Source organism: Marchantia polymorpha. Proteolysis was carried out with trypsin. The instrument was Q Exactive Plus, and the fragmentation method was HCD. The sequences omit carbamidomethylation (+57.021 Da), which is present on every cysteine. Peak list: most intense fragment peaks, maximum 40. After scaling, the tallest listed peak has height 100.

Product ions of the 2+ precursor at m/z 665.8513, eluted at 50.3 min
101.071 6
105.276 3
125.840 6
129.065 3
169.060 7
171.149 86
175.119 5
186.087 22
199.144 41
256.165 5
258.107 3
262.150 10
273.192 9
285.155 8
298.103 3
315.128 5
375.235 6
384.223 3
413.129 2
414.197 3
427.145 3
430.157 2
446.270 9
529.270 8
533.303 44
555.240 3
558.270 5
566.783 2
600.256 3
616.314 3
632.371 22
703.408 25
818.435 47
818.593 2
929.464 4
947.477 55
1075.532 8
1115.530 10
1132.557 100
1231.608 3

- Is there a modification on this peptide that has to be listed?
  No, there is none to report.

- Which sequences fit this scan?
  * VVGQEDAVSAISR: very high, 99%

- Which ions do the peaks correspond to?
  175.12 [y1]; 262.15 [y2]; 375.24 [y3]; 446.27 [y4]; 533.30 [y5]; 632.37 [y6]; 703.41 [y7]; 818.44 [y8]; 947.48 [y9]; 1075.53 [y10]; 1132.56 [y11]; 566.78 [y11++]; 616.31 [y12++]; 199.14 [b2]; 256.17 [b3]; 384.22 [b4]; 929.46 [y9-H2O]; 529.27 [y10-H2O++]; 1115.53 [y11-NH3]; 558.27 [y11-NH3++]; 171.15 [a2]; 186.09 [internal GQ]; 258.11 [internal QE]; 285.16 [internal VGQ]; 315.13 [internal GQE]; 414.20 [internal VGQE]; 430.16 [internal GQED]; 101.07 [imm. Q]

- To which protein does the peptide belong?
  Clp R domain-containing protein (AXG93_3988s1100, A0A176VLV1), residues 688 to 700.

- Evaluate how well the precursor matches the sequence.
  Referenced to the computed m/z of 665.8517, the error is -0.6 ppm.

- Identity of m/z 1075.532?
  At m/z 1075.532 the ion is y10, which denotes the last 10 residues (QEDAVSAISR), charge 1+.